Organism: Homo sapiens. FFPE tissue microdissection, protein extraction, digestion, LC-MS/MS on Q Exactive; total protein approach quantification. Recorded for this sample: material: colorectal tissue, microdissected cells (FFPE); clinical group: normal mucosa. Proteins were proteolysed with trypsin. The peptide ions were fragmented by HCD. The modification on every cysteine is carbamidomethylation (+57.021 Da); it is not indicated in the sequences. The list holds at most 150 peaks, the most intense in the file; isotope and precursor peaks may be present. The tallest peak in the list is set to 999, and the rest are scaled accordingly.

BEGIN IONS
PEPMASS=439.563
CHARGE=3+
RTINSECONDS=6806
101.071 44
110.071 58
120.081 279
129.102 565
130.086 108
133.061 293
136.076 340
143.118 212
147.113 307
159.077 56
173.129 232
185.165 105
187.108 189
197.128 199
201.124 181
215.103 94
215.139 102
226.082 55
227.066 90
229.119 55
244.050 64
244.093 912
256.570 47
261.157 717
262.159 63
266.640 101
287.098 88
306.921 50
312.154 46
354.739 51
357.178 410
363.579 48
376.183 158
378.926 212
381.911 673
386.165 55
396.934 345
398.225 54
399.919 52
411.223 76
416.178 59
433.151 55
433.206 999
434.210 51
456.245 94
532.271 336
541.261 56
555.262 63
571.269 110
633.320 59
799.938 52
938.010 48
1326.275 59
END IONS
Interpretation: DQIVDLTVGN(deam)NK (fairly confident); DQIVDLTVGNN(deam)K (doubtful)
Bonds covered: 10 of 11; Species: Homo sapiens; Order not fixed by the main ion series: D1-Q2
Ion assignments, taking the likeliest candidate:
| m/z | ion |
|---|---|
| 147.11 | y1 +K |
| 261.16 | y2 +N |
| 376.18 | y3 +N(deam) |
| 433.21 | y4 +G |
| 532.27 | y5 +V |
| 266.64 | y5 2+ |
| 633.32 | y6 +T |
| 244.09 | b2 +DQ |
| 357.18 | b3 +I |
| 456.25 | b4 +V |
| 571.27 | b5 +D |
| 129.10 | y1-H2O |
| 130.09 | y1-NH3 |
| 416.18 | y4-NH3 |
| 226.08 | b2-H2O |
| 227.07 | b2-NH3 |
| 173.13 | internal TV-CO |
| 187.11 | internal VD-CO |
| 197.13 | internal LT-H2O |
| 201.12 | internal TV |
| 215.10 | internal VD |
| 215.14 | internal LT |
| 229.12 | internal DL |
| 287.10 | internal GN(deam)N |
| 386.17 | internal VGN(deam)N |
| 101.07 | imm. Q |
| 262.16 | y2 isotope |
| 434.21 | y4 isotope |